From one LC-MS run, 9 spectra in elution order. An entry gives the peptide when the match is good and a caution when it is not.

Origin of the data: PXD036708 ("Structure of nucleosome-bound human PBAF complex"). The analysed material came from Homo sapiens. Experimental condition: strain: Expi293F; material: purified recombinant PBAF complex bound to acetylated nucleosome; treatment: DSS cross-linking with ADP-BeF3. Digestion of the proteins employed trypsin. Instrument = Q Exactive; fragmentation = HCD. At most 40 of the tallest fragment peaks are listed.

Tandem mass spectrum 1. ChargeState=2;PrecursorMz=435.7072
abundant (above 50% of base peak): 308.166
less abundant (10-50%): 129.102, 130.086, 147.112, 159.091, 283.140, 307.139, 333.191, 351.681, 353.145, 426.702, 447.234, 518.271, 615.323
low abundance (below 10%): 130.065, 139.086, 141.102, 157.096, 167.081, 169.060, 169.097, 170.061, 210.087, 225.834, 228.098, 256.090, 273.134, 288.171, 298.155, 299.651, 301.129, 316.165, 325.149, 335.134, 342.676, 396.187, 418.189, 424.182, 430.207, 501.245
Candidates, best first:
1) (-18.01)-EGSPANWK, favoured, 75%
Assigned peaks: y1-H2O 129.10 | y1-NH3 130.09 | PA-CO internal 141.10 | y1 147.11 | imm(W) 159.09 | b2 169.06 | PA internal 169.10 | a3 228.10 | b3 256.09 | NW-CO internal 273.13 | PAN internal 283.14 | y5-NH3^2 299.65 | NW internal 301.13 | y5^2 308.17 | y2-NH3 316.17 | a4 325.15 | y2 333.19 | b4-H2O 335.13 | y6-H2O^2 342.68 | y6^2 351.68 | b4 353.15 | a5 396.19 | b5 424.18 | precursor-H2O^2 426.70 | y3-NH3 430.21 | y3 447.23 | y4-NH3 501.25 | y4 518.27 | y5 615.32

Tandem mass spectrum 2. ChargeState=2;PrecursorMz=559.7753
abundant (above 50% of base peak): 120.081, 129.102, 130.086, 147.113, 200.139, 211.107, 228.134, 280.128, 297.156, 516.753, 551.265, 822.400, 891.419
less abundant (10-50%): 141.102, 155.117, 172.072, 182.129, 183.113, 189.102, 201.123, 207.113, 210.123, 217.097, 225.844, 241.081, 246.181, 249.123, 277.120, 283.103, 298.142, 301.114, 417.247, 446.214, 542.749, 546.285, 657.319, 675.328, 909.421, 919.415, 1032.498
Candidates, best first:
1) NLS(-18.01)FEEGNVK, probable, 90%
Assigned peaks: imm(F) 120.08 | y1-H2O 129.10 | y1-NH3 130.09 | y1 147.11 | LS(-18.01)-CO internal 155.12 | GN internal 172.07 | LS(-18.01) internal 183.11 | S(-18.01)F-CO internal 189.10 | a2 200.14 | b2-H2O 210.12 | b2-NH3 211.11 | S(-18.01)F internal 217.10 | b2 228.13 | y2 246.18 | FE-CO internal 249.12 | FE internal 277.12 | b3-NH3 280.13 | EGN-H2O internal 283.10 | b3 297.16 | EGN internal 301.11 | y4 417.25 | y8^2 446.21 | y5 546.29 | precursor-NH3^2 551.27 | y6-H2O 657.32 | y6 675.33 | y7 822.40 | y8 891.42

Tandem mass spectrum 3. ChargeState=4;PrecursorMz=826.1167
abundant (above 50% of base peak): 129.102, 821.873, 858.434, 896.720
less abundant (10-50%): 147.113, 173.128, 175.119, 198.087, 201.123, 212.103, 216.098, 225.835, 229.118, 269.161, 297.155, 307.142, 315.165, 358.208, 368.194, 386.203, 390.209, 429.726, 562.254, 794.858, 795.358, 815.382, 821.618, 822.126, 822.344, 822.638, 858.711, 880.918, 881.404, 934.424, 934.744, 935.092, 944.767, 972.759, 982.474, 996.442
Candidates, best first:
1) GGTVAD(-18.01)LDEQDEETVTAGGKEDEDPAKGDQSR, outside chance, 5%
2) GGTVADLDEQD(-18.01)EETVTAGGKEDEDPAKGDQSR, outside chance, 5%
3) GGTVADLD(-18.01)EQDEETVTAGGKEDEDPAKGDQSR, outside chance, 5%
4) GGTVADLDEQDEET(-18.01)VTAGGKEDEDPAKGDQSR, outside chance, 5%
Assigned peaks under the best match: TV-CO internal 173.13 | y1 175.12 | b3-H2O 198.09 | TV internal 201.12 | b3 216.10 | LD internal 229.12 | b4-H2O 297.16 | b4 315.17 | a5 358.21 | b5-H2O 368.19 | b5 386.20 | y3 390.21 | y8^2 429.73 | y5 562.25 | y15^2 794.86 | y15^2 M+1 795.36 | precursor-H2O^4 821.62 | precursor-NH3^4 821.87 | precursor-NH3^4 M+1 822.13 | y8 858.43 | y17^2 880.92 | y27^3 972.76 | y28^3 996.44

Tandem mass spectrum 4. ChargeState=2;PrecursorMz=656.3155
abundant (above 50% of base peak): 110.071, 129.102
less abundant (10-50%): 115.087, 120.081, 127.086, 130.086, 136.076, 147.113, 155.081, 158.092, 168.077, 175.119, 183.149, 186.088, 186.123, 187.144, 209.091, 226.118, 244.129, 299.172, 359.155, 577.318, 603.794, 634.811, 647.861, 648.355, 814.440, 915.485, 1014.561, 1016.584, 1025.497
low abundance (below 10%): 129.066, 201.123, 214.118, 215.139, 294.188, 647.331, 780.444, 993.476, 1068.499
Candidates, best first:
1) DKDMLEDK(+43.01)FK, uncertain, 40%
Assigned peaks: imm(F) 120.08 | y1-H2O 129.10 | y1-NH3 130.09 | y1 147.11 | b2-H2O 226.12 | b2 244.13 | b3 359.16 | y8 1068.50

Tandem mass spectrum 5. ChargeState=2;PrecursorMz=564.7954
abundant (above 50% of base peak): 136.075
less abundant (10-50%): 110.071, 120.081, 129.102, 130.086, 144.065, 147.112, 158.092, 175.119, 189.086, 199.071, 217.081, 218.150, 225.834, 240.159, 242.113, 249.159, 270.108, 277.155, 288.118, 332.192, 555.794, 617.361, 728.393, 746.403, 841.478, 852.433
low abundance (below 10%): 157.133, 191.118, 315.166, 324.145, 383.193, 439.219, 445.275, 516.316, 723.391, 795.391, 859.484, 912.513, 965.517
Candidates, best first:
1) DTALE(-18.01)TALNAK, outside chance, 35%
Assigned peaks: y1-H2O 129.10 | y1-NH3 130.09 | y1 147.11 | a2 189.09 | b2-H2O 199.07 | b2 217.08 | y2 218.15 | b3-H2O 270.11 | b3 288.12 | y3-NH3 315.17 | y3 332.19 | b4-H2O 383.19 | y4 445.28 | y5 516.32 | precursor-H2O^2 555.79 | y6 617.36 | y7 728.39 | y8 841.48 | y9 912.51

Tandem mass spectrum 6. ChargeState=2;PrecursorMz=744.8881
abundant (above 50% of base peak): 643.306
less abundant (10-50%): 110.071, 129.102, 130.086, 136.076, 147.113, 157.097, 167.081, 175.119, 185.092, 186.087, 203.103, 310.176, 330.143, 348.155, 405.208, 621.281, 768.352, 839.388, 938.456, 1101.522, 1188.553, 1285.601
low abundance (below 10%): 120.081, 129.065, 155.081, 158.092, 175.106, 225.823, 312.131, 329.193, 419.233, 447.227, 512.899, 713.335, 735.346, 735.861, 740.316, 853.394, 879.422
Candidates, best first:
1) (+57.02)-AGGSLC(+57.02)HILAAAYK, outside chance, 35%
Assigned peaks: imm(H) 110.07 | b1 129.07 | y1-H2O 129.10 | y1-NH3 130.09 | imm(Y) 136.08 | y1 147.11 | a2 158.09 | b2 186.09 | y2 310.18 | b4-H2O 312.13 | b4 330.14 | b7 740.32 | b8 853.39

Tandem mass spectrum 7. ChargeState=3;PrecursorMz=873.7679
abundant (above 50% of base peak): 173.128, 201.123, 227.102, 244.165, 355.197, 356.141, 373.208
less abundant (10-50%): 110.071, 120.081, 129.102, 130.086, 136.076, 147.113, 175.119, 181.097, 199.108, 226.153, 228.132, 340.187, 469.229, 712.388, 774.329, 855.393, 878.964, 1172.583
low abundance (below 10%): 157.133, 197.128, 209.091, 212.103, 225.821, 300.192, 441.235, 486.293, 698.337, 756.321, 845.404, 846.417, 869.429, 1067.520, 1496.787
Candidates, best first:
1) SLVQNNC(+57.02)LSRPNIFLC(+47.98)PEIEPK, uncertain, 40%
Assigned peaks: imm(F) 120.08 | y1-H2O 129.10 | y1-NH3 130.09 | y1 147.11 | a2 173.13 | PE-CO internal 199.11 | b2 201.12 | PE-H2O internal 209.09 | PN internal 212.10 | y2-H2O 226.15 | PE internal 227.10 | VQ internal 228.13 | y2 244.17 | b3 300.19 | PEI internal 340.19 | y3-H2O 355.20 | y3 373.21 | PEIE internal 469.23 | y4 486.29 | y6 712.39 | b15^2 878.96 | b10 1172.58

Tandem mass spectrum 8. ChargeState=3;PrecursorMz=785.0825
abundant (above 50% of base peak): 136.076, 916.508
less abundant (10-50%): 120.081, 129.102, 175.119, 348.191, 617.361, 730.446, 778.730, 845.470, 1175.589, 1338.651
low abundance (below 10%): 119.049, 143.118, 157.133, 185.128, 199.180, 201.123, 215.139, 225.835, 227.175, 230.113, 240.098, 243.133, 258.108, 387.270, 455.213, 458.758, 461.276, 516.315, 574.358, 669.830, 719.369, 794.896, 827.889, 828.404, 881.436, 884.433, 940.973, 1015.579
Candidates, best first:
1) LAYLLQQTDEYVAN(+0.98)LTELVR, secure, 99%
Assigned peaks: imm(Y) 136.08 | a2 157.13 | y1 175.12 | b2 185.13 | LL-CO internal 199.18 | LT internal 215.14 | LL internal 227.18 | QT internal 230.11 | EL internal 243.13 | b3 348.19 | y3 387.27 | y8^2 458.76 | b4 461.28 | y4 516.32 | b5 574.36 | y5 617.36 | y6 730.45 | y7 845.47 | y15-H2O^2 881.44 | y8 916.51 | y9 1015.58 | b10 1175.59 | b11 1338.65

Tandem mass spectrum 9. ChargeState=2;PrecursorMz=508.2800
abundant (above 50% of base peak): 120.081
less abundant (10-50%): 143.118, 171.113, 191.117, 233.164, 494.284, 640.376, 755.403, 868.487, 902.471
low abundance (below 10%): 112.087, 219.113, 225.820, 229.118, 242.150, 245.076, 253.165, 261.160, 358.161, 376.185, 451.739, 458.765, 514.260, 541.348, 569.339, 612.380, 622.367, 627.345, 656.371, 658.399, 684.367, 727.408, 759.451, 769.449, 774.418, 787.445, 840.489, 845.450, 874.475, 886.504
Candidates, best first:
1) GLAFLD(-18.01)ELR, uncertain, 55%
2) GLAFLDE(-18.01)LR, outside chance, 25%
Assigned peaks under the best match: imm(R-NH3) 112.09 | imm(F) 120.08 | a2 143.12 | b2 171.11 | AF-CO internal 191.12 | AF internal 219.11 | FL-CO internal 233.16 | b3 242.15 | FL internal 261.16 | y4 514.26 | y5 627.35 | y6 774.42 | y7 845.45